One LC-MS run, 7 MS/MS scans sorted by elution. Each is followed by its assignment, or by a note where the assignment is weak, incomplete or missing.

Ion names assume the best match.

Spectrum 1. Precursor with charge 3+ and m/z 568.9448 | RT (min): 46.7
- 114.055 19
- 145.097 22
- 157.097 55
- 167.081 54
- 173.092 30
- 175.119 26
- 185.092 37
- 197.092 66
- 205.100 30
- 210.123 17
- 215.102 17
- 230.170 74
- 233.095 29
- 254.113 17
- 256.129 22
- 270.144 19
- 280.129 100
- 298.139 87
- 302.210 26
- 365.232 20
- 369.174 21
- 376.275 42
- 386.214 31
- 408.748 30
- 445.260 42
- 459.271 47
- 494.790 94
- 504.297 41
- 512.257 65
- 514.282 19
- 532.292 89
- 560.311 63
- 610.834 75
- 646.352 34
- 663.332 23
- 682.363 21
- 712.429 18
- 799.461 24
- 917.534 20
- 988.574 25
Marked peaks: 376.275 y1 +K[TMT6plex]; 302.210 y3^2+ +AR; 114.055 b1 +[Acetyl]-A; 215.102 b2 +T; 365.232 y5-H3PO4^2+; 408.748 y6-H3PO4^2+; 917.534 y7-H3PO4; 459.271 y7-H3PO4^2+; 988.574 y8-H3PO4; 494.790 y8-H3PO4^2+; 560.311 y9-H3PO4^2+; 610.834 y10-H3PO4^2+; 646.352 y11-H3PO4^2+; 197.092 b2-H2O; 298.139 b3-H2O; 369.174 b4-H2O; 145.097 int TA-CO; 173.092 int TA; 205.100 int TM-CO; 233.095 int TM; 230.170 whole tag
Peptide candidates:
1) [Acetyl]-ATTATMATSGS[Phospho]ARK[TMT6plex]	fairly high, 85%
2) [Acetyl]-ATTATMATS[Phospho]GSARK[TMT6plex]	very low, 10%
Positional isomers that this scan does not fully resolve.
Modifications: acetylation on the N-terminus, phosphorylation on S11 and a TMT 6/10/11-plex tag on K14 | Chemical formula: C63[13C]4H119N19[15N]O27PS | Error: +0.5 ppm | Protein: Eukaryotic initiation factor 4A-III (EIF4A3, P38919) | Location: 2-15 | Measured neutral mass: 1703.813 Da

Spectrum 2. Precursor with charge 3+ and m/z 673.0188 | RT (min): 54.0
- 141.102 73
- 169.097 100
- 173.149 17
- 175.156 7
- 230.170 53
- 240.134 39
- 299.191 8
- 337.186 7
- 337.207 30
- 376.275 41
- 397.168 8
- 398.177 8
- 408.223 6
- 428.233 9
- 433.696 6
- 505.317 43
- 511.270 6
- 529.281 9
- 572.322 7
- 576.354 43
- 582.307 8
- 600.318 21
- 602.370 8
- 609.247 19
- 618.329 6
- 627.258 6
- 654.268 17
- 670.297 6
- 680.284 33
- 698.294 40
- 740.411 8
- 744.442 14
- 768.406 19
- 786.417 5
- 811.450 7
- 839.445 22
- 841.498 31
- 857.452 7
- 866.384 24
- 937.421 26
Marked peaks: 376.275 y1 +K[TMT6plex]; 505.317 y2 +E; 576.354 y3 +A; 337.207 y4^2+ +P; 744.442 y5 +A; 841.498 y6 +P; 397.168 b1 +[TMT6plex]-S[Phospho]; 627.258 b3 +ET; 698.294 b4 +A; 866.384 b6 +PA; 937.421 b7 +A; 428.233 b2-H3PO4; 529.281 b3-H3PO4; 609.247 b3-H2O; 600.318 b4-H3PO4; 680.284 b4-H2O; 768.406 b6-H3PO4; 839.445 b7-H3PO4; 670.297 a4; 141.102 int AP-CO; 169.097 int AP; 240.134 int APA; 337.186 int PAAP; 408.223 int PAAPA; 230.170 whole tag
Peptide candidates:
1) [TMT6plex]-S[Phospho]ETAPAAPAAPAPAEK[TMT6plex]	high, 98%
Modifications: a TMT 6/10/11-plex tag on the N-terminus, phosphorylation on S1 and a TMT 6/10/11-plex tag on K16 | Chemical formula: C80[13C]8H144N19[15N]2O30P | Error: +0.5 ppm | Protein: Histone H1.4 (H1-4, P10412) | Location: 2-17 | Measured neutral mass: 2016.035 Da

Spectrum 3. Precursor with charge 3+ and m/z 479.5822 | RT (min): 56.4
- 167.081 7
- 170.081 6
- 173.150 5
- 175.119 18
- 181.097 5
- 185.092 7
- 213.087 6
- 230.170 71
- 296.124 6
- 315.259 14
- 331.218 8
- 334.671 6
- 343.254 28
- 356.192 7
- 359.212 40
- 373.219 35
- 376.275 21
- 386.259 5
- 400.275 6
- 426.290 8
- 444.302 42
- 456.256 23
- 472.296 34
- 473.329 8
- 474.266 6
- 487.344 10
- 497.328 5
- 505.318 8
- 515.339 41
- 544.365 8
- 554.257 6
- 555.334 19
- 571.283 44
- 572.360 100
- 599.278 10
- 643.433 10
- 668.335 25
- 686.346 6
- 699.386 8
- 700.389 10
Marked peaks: 175.119 y1 +R; 373.219 y3 +PT; 343.254 b1 +[TMT6plex]-L; 444.302 b2 +T; 515.339 b3 +A; 572.360 b4 +G; 356.192 y3-NH3; 456.256 y4-H3PO4; 571.283 y5-H3PO4; 668.335 y6-H3PO4; 334.671 y6-H3PO4^2+; 426.290 b2-H2O; 497.328 b3-H2O; 315.259 a1; 487.344 a3; 544.365 a4; 185.092 int PD-CO; 213.087 int PD; 230.170 whole tag
Peptide candidates:
1) [TMT6plex]-LTAGVPDT[Phospho]PTR	high, 99%
Modifications: a TMT 6/10/11-plex tag on the N-terminus and phosphorylation on T8 | Chemical formula: C56[13C]4H103N15[15N]O22P | Error: -1.9 ppm | Protein: Integrin beta-4 (ITGB4, P16144) | Location: 1523-1533 | Measured neutral mass: 1435.725 Da

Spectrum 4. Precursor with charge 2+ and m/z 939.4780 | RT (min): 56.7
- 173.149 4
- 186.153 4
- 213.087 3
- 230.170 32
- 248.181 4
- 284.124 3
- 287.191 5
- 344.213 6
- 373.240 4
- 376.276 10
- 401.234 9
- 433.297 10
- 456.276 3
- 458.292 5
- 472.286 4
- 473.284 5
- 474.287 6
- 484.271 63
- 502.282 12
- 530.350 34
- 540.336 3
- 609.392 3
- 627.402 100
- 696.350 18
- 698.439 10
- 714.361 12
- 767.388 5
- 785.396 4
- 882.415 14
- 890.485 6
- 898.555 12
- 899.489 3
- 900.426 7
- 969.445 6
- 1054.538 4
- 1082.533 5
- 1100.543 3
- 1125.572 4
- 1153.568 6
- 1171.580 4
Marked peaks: -
Peptide candidates: not identified
Measured neutral mass: 1876.941 Da

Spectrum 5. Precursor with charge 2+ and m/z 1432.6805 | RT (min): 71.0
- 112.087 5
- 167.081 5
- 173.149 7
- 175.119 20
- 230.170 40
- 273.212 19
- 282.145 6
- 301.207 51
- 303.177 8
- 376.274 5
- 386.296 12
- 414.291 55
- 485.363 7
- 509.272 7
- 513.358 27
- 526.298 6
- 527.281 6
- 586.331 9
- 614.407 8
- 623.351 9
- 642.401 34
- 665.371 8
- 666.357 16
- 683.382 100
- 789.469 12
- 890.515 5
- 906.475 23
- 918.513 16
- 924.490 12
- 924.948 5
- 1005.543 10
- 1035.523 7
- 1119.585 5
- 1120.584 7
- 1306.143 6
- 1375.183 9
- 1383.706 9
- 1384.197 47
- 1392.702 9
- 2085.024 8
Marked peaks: 175.119 y1 +R; 303.177 y2 +Q; 586.331 y5 +PSV; 683.382 y6 +P; 301.207 b1 +[TMT6plex]-A; 414.291 b2 +L; 513.358 b3 +V; 642.401 b4 +E; 789.469 b5 +F; 918.513 b6 +E; 1005.543 b7 +S; 1119.585 b8 +N; 665.371 y6-H2O; 666.357 y6-NH3; 906.475 y9-H3PO4; 1035.523 y10-H3PO4; 924.948 y17-H3PO4^2+; 273.212 a1; 386.296 a2; 485.363 a3; 614.407 a4; 890.515 a6; 1383.706 prec-H3PO4^2+; 282.145 int PPS; 509.272 int PPSVQ; 112.087 R-NH3 immonium; 230.170 whole tag; 1120.584 b8 13C
Peptide candidates:
1) [TMT6plex]-ALVEFESNPEETREPGS[Phospho]PPSVQR	fairly high, 90%
2) [TMT6plex]-ALVEFESNPEET[Phospho]REPGSPPSVQR	very low, 10%
Positional isomers that this scan does not fully resolve.
Modifications: a TMT 6/10/11-plex tag on the N-terminus and phosphorylation on S17 | Chemical formula: C117[13C]4H192N32[15N]O45P | Error: -4.5 ppm | Protein: Coiled-coil domain-containing protein 86 (CCDC86, Q9H6F5) | Location: 31-53 | Measured neutral mass: 2863.346 Da

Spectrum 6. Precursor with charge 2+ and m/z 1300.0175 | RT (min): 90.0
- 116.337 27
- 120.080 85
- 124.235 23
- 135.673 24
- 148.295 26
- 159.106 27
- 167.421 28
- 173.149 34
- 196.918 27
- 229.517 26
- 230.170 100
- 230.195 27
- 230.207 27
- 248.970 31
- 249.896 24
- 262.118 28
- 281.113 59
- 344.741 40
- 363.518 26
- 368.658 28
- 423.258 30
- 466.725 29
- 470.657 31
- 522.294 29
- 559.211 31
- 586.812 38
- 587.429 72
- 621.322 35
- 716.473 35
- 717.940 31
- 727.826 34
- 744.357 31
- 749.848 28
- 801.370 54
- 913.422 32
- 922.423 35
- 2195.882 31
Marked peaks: 120.080 F immonium
Peptide candidates:
1) [Acetyl]-AFWAGGSPSVVDY[Phospho]FPS[Phospho]EDFYR	very low, 30%
2) [Acetyl]-AFWAGGSPSVVDY[Phospho]FPSEDFY[Phospho]R	very low, 5%
3) [Acetyl]-AFWAGGS[Phospho]PSVVDY[Phospho]FPSEDFYR	very low, 5%
Positional isomers that this scan does not fully resolve.
Measured neutral mass: 2598.020 Da

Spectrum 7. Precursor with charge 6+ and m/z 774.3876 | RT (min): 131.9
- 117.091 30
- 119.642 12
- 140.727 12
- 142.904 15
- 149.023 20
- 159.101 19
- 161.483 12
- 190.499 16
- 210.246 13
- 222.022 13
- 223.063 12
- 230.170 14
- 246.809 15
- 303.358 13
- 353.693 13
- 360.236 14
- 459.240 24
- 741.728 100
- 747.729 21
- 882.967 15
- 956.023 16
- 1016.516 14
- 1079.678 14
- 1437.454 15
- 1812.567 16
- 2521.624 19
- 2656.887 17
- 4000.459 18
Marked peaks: -
Peptide candidates: no confident match
Measured neutral mass: 4640.282 Da

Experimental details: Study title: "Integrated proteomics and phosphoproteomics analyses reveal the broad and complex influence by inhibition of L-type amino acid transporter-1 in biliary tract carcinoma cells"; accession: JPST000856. The sample under study is from Homo sapiens. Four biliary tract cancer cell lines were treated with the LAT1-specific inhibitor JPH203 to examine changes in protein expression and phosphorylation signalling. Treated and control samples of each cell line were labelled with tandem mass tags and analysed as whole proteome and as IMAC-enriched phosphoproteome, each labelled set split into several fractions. Sample details: strain: HuCCT1; material: biliary tract cancer cells; extract: IMAC phosphopeptide enrichment. Proteolysis: trypsin. Recorded on Q Exactive.